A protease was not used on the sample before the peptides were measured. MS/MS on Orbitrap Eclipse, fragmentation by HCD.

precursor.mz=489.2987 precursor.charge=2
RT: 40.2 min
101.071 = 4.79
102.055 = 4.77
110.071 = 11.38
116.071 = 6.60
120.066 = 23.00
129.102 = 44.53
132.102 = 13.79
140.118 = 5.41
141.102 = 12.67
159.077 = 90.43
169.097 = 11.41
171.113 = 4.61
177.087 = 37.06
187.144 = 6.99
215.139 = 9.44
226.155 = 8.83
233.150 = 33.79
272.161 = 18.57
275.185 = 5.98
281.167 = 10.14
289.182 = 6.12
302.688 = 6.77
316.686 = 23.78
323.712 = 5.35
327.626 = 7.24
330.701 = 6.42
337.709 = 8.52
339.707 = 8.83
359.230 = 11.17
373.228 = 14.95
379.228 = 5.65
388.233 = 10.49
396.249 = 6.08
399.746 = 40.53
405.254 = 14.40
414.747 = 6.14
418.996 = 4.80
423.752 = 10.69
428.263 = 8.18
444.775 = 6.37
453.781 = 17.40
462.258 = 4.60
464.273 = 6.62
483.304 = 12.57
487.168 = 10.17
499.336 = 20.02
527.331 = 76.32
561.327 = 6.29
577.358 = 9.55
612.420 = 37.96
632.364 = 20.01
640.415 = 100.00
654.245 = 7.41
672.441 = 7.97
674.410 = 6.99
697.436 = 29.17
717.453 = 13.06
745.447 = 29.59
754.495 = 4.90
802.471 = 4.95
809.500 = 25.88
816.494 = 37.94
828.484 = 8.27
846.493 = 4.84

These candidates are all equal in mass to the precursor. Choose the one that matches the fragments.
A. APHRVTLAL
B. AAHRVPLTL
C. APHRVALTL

Choice C, APHRVALTL. Totals of matched b and y ions: 12 for A, 9 for B and 16 for C.

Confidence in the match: near certain
Identified fragments: Imm-H (110.071), y1 (132.102), a2 (141.102), b2 (169.097), y2-H2O (215.139), y2 (233.150), b5-H2O++ (272.161), b5++ (281.167), b6++ (316.686), b7++ (373.228), y7-H2O++ (396.249), y7++ (405.254), b8-H2O++ (414.747), b8++ (423.752), y8-H2O++ (444.775), y8++ (453.781), b4 (462.258), internal HRVA (464.273), b5 (561.327), b6 (632.364), y6 (672.441), internal PHRVAL (674.410), a7 (717.453), b7 (745.447), y7 (809.500), b8-H2O (828.484), b8 (846.493)